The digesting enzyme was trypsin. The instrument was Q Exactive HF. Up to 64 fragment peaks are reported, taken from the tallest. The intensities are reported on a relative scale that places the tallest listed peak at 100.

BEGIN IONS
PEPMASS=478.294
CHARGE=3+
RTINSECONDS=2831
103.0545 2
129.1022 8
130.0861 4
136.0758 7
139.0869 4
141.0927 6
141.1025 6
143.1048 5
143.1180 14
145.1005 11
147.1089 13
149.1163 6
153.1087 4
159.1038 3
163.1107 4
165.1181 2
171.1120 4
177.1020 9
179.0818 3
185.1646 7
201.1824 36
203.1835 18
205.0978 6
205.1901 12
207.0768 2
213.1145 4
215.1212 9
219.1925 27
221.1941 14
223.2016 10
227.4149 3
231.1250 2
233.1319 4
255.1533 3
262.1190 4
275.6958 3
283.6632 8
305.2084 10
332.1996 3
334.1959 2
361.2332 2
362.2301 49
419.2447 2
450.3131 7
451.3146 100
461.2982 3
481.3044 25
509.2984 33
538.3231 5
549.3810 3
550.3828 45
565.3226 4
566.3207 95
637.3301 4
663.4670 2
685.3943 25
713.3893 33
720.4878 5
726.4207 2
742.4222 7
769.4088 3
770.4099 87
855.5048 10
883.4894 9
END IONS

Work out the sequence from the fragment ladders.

Precursor m/z 478.294 at 3+ works out to 1431.860 Da neutral mass.

Starting from water plus a proton (19.018), the y series reads from the C-terminus:
y1 451.3146: +432.2968 = K(+304.21)
y2 550.3828: +99.0682 = V
y3 663.4670: +113.0842 = L/I
y4 720.4878: +57.0208 = G
From: last y ion; to: whole peptide (MH+); difference: 712.38 = a stretch of undetermined residues

The b-ion series, read from the N-terminus, with a start of 1.007 (one proton):
b1 362.2301: +361.2228 = G with the terminal +304.21
b2 509.2984: +147.0683 = F
b3 566.3207: +57.0223 = G
b4 713.3893: +147.0686 = F
b5 770.4099: +57.0206 = G
b6 883.4894: +113.0795 = L/I
End of the b ladder to MH+ - H2O: 531.37 = perhaps K(+304.21) + V (order unknown)

The matched peptide reads [iTRAQ8plex]-GFGFGLVK[iTRAQ8plex] and has a calculated mass of 1431.870 Da. The steps do not tell L from I, so the letters chosen there are not shown by the ladders.

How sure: 99%
Ion assignments: [(451.3146, "y1"), (566.3207, "b3"), (770.4099, "b5"), (362.2301, "b1"), (550.3828, "y2"), (509.2984, "b2"), (713.3893, "b4"), (685.3943, "a4"), (481.3044, "a2"), (143.1180, "int GL-CO"), (305.2084, "tag ion"), (177.1020, "int FG-CO"), (883.4894, "b6"), (205.0978, "int FG"), (538.3231, "a3"), (720.4878, "y4"), (171.1120, "int GL"), (262.1190, "int GFG"), (275.6958, "y2++"), (663.4670, "y3")]